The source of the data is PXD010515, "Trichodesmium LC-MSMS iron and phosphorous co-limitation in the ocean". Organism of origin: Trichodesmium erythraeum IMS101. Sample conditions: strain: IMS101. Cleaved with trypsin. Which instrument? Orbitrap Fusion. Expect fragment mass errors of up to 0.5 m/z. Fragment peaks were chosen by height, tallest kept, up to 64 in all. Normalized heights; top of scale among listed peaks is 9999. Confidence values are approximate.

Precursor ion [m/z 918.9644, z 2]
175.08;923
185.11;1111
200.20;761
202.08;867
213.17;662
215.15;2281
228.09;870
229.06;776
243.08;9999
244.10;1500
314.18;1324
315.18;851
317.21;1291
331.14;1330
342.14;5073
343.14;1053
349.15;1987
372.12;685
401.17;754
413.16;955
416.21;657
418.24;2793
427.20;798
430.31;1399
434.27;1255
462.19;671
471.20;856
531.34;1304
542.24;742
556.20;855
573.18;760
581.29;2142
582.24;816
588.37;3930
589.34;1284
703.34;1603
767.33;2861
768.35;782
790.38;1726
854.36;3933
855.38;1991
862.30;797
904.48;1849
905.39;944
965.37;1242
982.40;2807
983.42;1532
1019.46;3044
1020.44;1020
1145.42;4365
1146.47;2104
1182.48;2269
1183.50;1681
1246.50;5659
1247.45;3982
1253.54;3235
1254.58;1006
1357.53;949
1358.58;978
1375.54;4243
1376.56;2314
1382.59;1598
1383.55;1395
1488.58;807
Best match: IEVIEAYDNSN(deam)GTLGIK
How sure: 98%
Alternative assignments: none found
PTMs: deamidation on N11 | Chemical formula: C80H129N19O30 | Theoretical neutral mass: 1835.9153 Da | Precursor mass error: -0.6 ppm | Explained intensity: 45% | Cleavages seen: 14 of 16 | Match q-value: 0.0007 | Observed mass: 1835.914 Da | Order not fixed by the main ion series: G15-K17
Ion assignments: 215.15 = a2; 243.08 = b2; 314.18 = a3; 317.21 = y3; 342.14 = b3; 413.16 = y4-17; 427.20 = a4; 430.31 = y4; 531.34 = y5; 556.20 = a5; 588.37 = y6; 589.34 = y6 isotope; 703.34 = y7; 790.38 = y8; 862.30 = y16^2+; 904.48 = y9; 905.39 = y9 isotope; 1019.46 = y10; 1020.44 = y10 isotope; 1182.48 = y11; 1183.50 = y11 isotope; 1253.54 = y12; 1254.58 = y12 isotope; 1382.59 = y13; 1383.55 = y13 isotope